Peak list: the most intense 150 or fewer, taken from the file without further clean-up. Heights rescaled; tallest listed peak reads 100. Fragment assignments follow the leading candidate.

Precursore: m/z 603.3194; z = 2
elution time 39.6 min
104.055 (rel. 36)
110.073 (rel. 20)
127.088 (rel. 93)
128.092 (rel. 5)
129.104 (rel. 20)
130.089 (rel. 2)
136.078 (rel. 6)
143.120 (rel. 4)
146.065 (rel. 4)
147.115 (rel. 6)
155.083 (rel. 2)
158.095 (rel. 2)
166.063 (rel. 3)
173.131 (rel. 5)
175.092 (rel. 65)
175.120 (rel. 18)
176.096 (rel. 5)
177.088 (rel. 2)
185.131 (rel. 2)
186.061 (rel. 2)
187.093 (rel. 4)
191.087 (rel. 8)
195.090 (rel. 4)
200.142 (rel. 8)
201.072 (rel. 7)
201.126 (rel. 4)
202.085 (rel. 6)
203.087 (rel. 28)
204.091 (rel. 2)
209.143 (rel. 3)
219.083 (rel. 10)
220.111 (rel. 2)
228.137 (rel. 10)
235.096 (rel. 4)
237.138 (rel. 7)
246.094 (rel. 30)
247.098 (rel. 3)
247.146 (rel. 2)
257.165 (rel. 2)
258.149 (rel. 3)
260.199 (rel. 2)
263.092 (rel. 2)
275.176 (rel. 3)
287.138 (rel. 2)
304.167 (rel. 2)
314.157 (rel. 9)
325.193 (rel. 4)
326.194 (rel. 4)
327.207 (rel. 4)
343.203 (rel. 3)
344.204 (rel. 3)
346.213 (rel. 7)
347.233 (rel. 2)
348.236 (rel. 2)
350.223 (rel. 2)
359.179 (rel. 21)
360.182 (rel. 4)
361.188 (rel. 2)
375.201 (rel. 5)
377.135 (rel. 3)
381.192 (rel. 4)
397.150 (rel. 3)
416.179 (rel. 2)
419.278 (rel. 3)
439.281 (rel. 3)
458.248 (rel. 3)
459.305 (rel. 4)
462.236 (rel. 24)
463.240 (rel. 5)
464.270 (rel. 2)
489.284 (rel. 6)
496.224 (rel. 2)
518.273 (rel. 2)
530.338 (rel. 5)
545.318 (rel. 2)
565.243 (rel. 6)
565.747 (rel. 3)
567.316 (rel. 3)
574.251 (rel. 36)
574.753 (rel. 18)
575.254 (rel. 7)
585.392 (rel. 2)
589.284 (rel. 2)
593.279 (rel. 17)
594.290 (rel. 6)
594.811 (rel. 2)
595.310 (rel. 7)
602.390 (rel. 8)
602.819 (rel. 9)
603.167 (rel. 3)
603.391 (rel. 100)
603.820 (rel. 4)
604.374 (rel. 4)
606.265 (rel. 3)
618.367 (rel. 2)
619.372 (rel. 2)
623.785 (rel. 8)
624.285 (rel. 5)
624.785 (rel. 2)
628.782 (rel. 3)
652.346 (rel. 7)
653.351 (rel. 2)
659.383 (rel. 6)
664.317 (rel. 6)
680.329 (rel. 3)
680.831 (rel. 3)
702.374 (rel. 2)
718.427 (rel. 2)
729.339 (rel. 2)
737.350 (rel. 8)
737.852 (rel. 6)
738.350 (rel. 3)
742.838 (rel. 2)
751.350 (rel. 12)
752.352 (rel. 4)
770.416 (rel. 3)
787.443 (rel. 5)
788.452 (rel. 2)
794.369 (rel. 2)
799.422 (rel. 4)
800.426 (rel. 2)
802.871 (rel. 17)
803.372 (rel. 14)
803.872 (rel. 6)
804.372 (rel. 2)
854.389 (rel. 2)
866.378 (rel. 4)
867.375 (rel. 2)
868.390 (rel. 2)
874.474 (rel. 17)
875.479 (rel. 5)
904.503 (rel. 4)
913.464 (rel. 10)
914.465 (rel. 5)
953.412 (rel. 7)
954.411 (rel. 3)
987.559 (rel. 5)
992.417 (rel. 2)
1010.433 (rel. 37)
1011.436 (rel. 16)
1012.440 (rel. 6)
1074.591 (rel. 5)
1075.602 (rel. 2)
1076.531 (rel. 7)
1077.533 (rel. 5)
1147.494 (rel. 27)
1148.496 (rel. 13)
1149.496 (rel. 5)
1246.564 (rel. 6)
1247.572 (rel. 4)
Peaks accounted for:
m/z 147.115: y1
m/z 275.176: y2
m/z 346.213: y3
m/z 530.338: y5
m/z 659.383: y6
m/z 787.443: y7
m/z 874.474: y8
m/z 987.559: y9
m/z 1074.591: y10
m/z 219.083: b2
m/z 129.104: y1-H2O
m/z 130.089: y1-NH3
m/z 257.165: y2-H2O
m/z 258.149: y2-NH3
m/z 770.416: y7-NH3
m/z 201.072: b2-H2O
m/z 314.157: b3-H2O
m/z 729.339: b7-H2O
m/z 913.464: b9-H2O
m/z 191.087: a2
m/z 594.811: parent-NH3++
m/z 104.055: imm(M)
m/z 788.452: y7 M+1
m/z 875.479: y8 M+1
m/z 914.465: b9-H2O M+1
m/z 1075.602: y10 M+1
Peptide: MSLSQEALAQK (prob. 99%)
Modified residues: none | Calculated monoisotopic mass: 1204.6122 Da | Error: +10.0 ppm | Share of listed intensity explained: 16% | Cleavages seen: 9 of 10 | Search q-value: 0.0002
Likely co-fragmented peptide: AMMNIVHGSDSAMSAER (3+, m/z 602.94): y1 175.120, b2 203.087, y2 304.167, y3 375.201, y4 462.236, y5 593.279, y6 664.317, y7 751.350, y8 866.378, y9 953.412, y10 1010.433, y11 1147.494, y12 1246.564

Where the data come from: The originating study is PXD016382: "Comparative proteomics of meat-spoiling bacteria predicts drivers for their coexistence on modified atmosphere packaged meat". Sample details: material: bacterial cells; medium: meat simulation medium; time: exponential growth phase. Protein cleavage by trypsin. MS instrument: Q Exactive HF-X | fragmentation: HCD.